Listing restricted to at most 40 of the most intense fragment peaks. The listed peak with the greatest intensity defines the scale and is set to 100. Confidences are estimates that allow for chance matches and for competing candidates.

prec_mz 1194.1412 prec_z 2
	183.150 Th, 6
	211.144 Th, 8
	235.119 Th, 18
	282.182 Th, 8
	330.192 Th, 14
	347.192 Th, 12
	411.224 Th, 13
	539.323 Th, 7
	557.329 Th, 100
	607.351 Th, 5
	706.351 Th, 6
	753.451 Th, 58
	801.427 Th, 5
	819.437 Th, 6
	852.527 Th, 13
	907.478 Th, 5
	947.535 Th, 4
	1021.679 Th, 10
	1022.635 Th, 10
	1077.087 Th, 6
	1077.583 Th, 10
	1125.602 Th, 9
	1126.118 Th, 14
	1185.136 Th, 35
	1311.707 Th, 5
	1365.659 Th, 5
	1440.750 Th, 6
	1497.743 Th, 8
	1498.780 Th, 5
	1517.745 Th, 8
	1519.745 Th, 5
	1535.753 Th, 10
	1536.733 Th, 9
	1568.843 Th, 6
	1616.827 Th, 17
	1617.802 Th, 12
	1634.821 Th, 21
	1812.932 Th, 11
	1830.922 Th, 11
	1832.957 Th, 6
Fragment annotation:
* 347.19 = y3
* 557.33 = y5
* 753.45 = y7
* 852.53 = y8
* 1022.64 = y10
* 1311.71 = y12
* 1440.75 = y13
* 1568.84 = y14
* 1077.09 = y19++
* 1125.60 = y20++
* 235.12 = b2
* 706.35 = b6
* 819.44 = b7
* 947.54 = b8
* 1365.66 = b11
* 1535.75 = b13
* 1634.82 = b14
* 1830.92 = b16
* 539.32 = y5-H2O
* 330.19 = b3-H2O
* 801.43 = b7-H2O
* 1517.75 = b13-H2O
* 1616.83 = b14-H2O
* 1617.80 = b14-NH3
* 1812.93 = b16-H2O
* 907.48 = b16-NH3++
* 1185.14 = prec-H2O++
* 183.15 = internal-PL-CO
* 211.14 = internal-PL
* 282.18 = internal-PLA
* 411.22 = internal-PLAE
* 1077.58 = y19++ isotope
First choice: HPLTQELKEC[Carbamidomethyl]EGIVPVPLAEK
Confidence: 0.99
Mods: carbamidomethylation on C10; Chemical formula: C106H175N27O33S; Matched intensity: 88%; Bonds covered: 11 of 20; Protein match: Small ribosomal subunit protein bS6m (MRPS6, P82932); Location: 96-116; Order not shown by the fragments: L3-E6, C10-E11, G12-I13, P15-V16, P17-L18, A19-K21

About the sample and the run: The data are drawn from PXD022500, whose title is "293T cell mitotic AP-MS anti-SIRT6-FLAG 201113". Sampled organism(s): Homo sapiens. Recorded for this sample: strain: HEK293T; material: cells; treatment: paclitaxel (mitotic arrest); time: mitosis; medium: DMEM with 10% fetal bovine serum; extract: anti-FLAG immunoprecipitation, in-gel digest. The peptides come from proteins digested with trypsin. These are HCD spectra acquired on Q Exactive HF.